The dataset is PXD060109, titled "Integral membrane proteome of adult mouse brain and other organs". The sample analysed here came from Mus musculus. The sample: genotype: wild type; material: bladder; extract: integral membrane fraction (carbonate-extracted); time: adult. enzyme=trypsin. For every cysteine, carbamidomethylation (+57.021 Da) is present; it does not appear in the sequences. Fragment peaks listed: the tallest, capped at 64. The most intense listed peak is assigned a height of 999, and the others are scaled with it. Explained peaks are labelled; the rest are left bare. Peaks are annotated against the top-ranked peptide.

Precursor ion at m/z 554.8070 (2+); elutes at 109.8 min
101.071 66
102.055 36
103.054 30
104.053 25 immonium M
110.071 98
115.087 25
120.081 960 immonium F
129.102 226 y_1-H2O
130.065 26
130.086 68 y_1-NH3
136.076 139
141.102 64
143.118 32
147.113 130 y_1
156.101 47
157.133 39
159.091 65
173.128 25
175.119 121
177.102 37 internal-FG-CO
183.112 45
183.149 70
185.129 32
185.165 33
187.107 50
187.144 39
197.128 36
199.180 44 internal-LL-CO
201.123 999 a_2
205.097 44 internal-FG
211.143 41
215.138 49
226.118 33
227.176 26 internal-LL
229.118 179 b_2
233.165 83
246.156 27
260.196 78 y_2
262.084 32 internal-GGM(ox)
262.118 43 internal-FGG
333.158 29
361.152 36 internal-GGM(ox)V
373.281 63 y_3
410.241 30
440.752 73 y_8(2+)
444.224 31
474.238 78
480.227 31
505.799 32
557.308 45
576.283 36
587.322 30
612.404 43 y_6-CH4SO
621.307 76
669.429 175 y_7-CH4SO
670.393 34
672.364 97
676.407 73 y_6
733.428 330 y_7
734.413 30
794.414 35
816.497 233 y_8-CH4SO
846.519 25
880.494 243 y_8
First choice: DIFGGM(ox)VLLK
Match probability: 99%
Error: -0.3 ppm | Explained intensity: 68% | From protein: Long-chain fatty acid transport protein 4 (Slc27a4, Q91VE0) | Taxon: Mus musculus | Order not fixed by the main ion series: D1-I2, G5-V7